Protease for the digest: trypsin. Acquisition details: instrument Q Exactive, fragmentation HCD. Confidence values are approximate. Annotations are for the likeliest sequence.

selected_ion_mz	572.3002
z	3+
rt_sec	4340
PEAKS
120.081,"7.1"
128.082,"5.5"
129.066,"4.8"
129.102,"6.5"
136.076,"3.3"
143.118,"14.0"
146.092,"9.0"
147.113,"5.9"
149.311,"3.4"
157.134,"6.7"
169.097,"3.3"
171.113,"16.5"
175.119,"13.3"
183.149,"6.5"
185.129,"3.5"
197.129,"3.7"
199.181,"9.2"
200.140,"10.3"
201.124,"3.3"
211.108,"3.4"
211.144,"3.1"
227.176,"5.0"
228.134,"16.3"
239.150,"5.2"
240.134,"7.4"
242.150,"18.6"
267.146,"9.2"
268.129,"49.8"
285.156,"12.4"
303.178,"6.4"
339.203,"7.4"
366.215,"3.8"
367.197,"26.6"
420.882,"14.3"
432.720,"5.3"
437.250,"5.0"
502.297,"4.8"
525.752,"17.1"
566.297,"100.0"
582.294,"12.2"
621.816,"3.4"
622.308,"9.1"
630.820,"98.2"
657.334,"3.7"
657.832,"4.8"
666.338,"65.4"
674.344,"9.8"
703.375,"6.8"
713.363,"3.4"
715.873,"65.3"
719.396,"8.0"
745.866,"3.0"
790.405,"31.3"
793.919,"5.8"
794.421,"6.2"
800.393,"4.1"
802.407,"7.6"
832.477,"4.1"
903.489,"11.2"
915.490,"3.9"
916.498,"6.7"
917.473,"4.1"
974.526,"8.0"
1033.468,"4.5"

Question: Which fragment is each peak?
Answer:
175.119	y1+
303.178	y3+
432.720	y7++
525.752	y9++
582.294	y10++
630.820	y11++
666.338	y12++
715.873	y13++
793.919	y14++
285.156	b2+
228.134	b4++
1033.468	y9-NH3+
621.816	y11-H2O++
622.308	y11-NH3++
657.334	y12-H2O++
657.832	y12-NH3++
267.146	b2-H2O+
268.129	b2-NH3+
366.215	b3-H2O+
367.197	b3-NH3+
437.250	b4-H2O+
566.297	p-H2O+++
129.066	int(GA)
143.118	int(VA-CO)
169.097	int(AP)
171.113	int(VA)
183.149	int(PL-CO)
211.144	int(PL)
339.203	int(APLG)
120.081	imm. F
794.421	y14++ iso1

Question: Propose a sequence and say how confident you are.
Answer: QK[+27.9949]VAPLGEEFREGAR [very likely, 90%]

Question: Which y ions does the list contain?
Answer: y1, y3, y7, y9, y10, y11, y12, y13 and y14.

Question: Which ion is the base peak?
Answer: The ion p-H2O+++ gives the peak at m/z 566.297; it corresponds to the whole peptide after loss of water.

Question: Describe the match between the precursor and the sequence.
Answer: -0.6 ppm, based on a calculated m/z of 572.3006.